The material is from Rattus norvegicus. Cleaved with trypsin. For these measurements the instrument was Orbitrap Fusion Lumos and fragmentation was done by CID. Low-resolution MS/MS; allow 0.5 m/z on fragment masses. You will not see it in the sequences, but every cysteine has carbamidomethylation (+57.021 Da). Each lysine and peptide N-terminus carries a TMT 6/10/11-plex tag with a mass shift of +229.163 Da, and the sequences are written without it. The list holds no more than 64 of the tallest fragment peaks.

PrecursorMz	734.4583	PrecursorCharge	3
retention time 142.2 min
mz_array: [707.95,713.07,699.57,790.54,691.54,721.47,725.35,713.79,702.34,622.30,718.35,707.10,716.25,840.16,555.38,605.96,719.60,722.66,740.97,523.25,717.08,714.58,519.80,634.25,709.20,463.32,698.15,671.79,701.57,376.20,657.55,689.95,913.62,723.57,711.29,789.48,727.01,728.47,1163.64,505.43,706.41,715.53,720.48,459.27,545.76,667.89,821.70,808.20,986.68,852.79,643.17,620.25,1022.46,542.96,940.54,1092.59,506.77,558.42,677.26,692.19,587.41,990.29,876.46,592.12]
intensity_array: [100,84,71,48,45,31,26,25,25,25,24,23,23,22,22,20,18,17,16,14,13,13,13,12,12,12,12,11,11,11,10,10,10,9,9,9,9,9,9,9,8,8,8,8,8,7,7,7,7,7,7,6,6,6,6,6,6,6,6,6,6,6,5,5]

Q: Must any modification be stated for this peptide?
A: Yes: oxidation on M14.

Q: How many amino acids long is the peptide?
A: It has 15 residues.

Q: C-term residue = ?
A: Residue: lysine (K).

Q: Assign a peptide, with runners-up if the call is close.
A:
1. KLGPALATGNVVVM(+15.99)K - very strong, 99%

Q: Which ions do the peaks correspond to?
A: 376.20 y1, 523.25 y2, 622.30 y3, 721.47 y4, 1092.59 y8, 1163.64 y9, 808.20 y14²⁺, 587.41 b1, 463.32 b5²⁺, 519.80 b6²⁺, 555.38 b7²⁺, 605.96 b8²⁺, 634.25 b9²⁺, 691.54 b10²⁺, 740.97 b11²⁺, 790.54 b12²⁺, 840.16 b13²⁺, 913.62 b14²⁺, 728.47 parent-H2O³⁺, 722.66 y4+i

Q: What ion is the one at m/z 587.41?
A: You are looking at b1 at m/z 587.41, which corresponds to the first residue (K), charge 1+.

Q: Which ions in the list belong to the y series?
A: y1, y2, y3, y4, y8, y9 and y14.